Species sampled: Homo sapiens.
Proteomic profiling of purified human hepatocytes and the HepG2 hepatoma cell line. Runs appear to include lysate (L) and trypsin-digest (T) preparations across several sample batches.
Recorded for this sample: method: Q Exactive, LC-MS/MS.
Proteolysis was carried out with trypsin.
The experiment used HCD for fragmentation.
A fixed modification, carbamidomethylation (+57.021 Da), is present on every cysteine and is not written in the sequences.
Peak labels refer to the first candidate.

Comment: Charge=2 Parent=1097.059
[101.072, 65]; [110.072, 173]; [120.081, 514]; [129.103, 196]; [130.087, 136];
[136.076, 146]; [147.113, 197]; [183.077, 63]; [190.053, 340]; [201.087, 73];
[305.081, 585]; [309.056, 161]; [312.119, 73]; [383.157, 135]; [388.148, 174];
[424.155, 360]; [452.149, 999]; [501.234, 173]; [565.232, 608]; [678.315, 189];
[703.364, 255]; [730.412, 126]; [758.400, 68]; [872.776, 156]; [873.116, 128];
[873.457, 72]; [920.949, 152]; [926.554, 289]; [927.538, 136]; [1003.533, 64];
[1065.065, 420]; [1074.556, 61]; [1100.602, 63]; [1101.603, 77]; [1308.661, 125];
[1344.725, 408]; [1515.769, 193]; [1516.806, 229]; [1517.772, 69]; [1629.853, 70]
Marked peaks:
- y1, 147.113
- y6, 730.412
- y8, 926.554
- y10, 1100.602
- y12, 1344.725
- y14, 1515.769
- y14^2+, 758.400
- b1, 190.053
- b2, 305.081
- b3, 452.149
- b4, 565.232
- b5, 678.315
- y1-18, 129.103
- y1-17, 130.087
- b3-64, 388.148
- b4-64, 501.234
- a3, 424.155
- imm(Q), 101.072
- imm(F), 120.081
- y10 13C, 1101.603
Possible peptides: {"[Acetyl]-M[Oxidation]DFLLGNPFSSPVGQRIEK": "near certain, 99%"}
PTMs: acetylation on the N-terminus and oxidation on M1; Chemical formula: C98H153N25O30S; Share of listed intensity explained: 68%; Bonds covered: 10 of 18; From protein: Target of Myb1 membrane trafficking protein (TOM1, O60784); Location: 1-19; Organism: Homo sapiens; Residues whose order the peaks leave open: G6-N7, P8-F9, P12-V13, G14-E18